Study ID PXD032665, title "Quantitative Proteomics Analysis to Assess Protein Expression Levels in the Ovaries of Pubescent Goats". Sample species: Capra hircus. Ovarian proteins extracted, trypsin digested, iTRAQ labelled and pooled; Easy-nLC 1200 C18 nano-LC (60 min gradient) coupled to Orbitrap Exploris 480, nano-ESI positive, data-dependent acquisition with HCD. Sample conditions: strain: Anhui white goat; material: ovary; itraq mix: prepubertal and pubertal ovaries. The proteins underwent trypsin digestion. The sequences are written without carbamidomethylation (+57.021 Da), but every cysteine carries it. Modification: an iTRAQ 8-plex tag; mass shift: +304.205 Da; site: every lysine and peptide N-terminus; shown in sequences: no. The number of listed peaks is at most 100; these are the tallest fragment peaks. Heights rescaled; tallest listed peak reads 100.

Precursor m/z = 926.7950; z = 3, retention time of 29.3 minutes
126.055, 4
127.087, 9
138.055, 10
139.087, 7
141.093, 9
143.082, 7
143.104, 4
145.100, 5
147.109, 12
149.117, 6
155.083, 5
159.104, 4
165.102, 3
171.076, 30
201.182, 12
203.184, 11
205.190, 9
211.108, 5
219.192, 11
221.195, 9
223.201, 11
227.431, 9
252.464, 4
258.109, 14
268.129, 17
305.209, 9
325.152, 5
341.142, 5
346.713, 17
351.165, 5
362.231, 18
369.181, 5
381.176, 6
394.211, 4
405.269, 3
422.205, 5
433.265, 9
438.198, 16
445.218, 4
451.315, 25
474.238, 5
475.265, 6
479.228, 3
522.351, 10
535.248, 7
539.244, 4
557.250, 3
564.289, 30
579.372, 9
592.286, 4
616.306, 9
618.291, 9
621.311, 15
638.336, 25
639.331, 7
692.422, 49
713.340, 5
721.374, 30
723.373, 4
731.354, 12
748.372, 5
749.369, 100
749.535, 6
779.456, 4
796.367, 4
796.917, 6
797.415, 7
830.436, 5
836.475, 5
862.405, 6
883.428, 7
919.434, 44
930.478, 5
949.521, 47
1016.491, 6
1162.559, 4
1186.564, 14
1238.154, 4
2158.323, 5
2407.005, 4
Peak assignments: 451.315 -> y1, 522.351 -> y2, 579.372 -> y3, 692.422 -> y4, 346.713 -> y4²⁺, 779.456 -> y5, 836.475 -> y6, 949.521 -> y7, 475.265 -> y7²⁺, 796.917 -> y14²⁺, 930.478 -> y17²⁺, 362.231 -> b1, 564.289 -> b3, 621.311 -> b4, 749.369 -> b5, 862.405 -> b6, 919.434 -> b7, 1016.491 -> b8, 1186.564 -> b10, 731.354 -> b5-H2O, 721.374 -> a5, 127.087 -> internal GP-CO, 143.082 -> internal P[Oxidation]G-CO, 155.083 -> internal GP, 171.076 -> internal P[Oxidation]G, 211.108 -> internal PP[Oxidation], 258.109 -> internal P[Oxidation]GS, 268.129 -> internal P[Oxidation]GP, 325.152 -> internal GPP[Oxidation]G, 381.176 -> internal P[Oxidation]GPP[Oxidation], 438.198 -> internal P[Oxidation]GPP[Oxidation]G, 535.248 -> internal P[Oxidation]GPP[Oxidation]GP, 539.244 -> internal P[Oxidation]GPP[Oxidation]GT, 305.209 -> whole tag, 797.415 -> y14²⁺ 13C
Suggested sequence: GSDGQP[Oxidation]GPP[Oxidation]GPP[Oxidation]GTAGFP[Oxidation]GSP[Oxidation]GAK
ID confidence: 0.70
Lower-ranked matches: none found
Measured neutral mass: 2777.363 Da